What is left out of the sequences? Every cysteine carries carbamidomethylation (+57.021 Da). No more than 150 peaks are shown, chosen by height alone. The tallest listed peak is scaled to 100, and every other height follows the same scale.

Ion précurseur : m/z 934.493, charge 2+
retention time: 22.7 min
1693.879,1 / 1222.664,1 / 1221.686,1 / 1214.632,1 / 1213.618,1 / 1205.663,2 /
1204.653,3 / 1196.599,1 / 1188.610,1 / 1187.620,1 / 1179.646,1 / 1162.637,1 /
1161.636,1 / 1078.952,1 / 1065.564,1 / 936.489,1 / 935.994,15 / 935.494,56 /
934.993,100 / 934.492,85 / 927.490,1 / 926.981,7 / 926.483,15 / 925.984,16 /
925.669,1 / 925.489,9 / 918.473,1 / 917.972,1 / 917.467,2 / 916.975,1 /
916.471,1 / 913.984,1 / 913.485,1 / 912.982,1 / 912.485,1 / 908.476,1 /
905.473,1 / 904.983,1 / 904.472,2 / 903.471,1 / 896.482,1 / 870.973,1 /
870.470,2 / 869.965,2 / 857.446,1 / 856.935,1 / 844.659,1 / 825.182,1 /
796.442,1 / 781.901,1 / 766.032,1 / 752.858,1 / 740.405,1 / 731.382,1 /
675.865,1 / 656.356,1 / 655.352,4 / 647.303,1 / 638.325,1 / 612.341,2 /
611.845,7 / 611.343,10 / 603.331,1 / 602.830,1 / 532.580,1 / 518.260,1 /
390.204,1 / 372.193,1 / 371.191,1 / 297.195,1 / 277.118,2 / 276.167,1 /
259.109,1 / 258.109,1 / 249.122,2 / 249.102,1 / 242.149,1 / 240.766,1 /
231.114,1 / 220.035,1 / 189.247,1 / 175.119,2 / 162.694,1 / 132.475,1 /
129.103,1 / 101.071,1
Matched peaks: y1 +R 175.12, y2 +T 276.17, y6 655.35, y8 +NR 925.49, y11 +PAK 1221.69, y11(2+) 611.34, y12(2+) +E 675.87, y14(2+) +IQ 796.44, y15(2+) +F 869.97, b2 +EF 277.12, b3 +I 390.20, b4 +Q 518.26, b5 +E 647.30, b10 1213.62, b15 1693.88, y6-17 638.33, y8-17 908.48, y11-17 1204.65, y11-17(2+) 602.83, y13-17(2+) 731.38, b2-18 259.11, b3-18 372.19, b10-17 1196.60, a2 249.12, prec-17(2+) 925.98, prec(2+) 934.49, int. IQ 242.15, int. QE 258.11, int. IQE 371.19, Q immonium 101.07, y11-17(2+) iso1 603.33, y11(2+) iso1 611.85, y11(2+) iso2 612.34, y6 iso1 656.36, y15(2+) iso1 870.47, y15(2+) iso2 870.97, prec-17(2+) iso1 926.48, prec-17(2+) iso2 926.98, prec-17(2+) iso3 927.49, prec(2+) iso1 934.99, prec(2+) iso2 935.49, prec(2+) iso3 935.99, y11-17 iso1 1205.66, b10 iso1 1214.63
Match: EFIQEPAKNRPGPQTR
Estimated confidence: very high
Modifications: none | Matched intensity: 92% | Cleavages seen: 9 of 15 | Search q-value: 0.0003 | Protein match: Protein arginine N-methyltransferase 5 (PRMT5, O14744) | Location: 53-68 | Species: Homo sapiens | Order taken from the database: P6-K8, N9-R10, P11-Q14

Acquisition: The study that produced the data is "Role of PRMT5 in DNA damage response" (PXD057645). Derived from Homo sapiens. Digestion protease: trypsin. MS2 spectra: HCD, acquired on Orbitrap Exploris 240.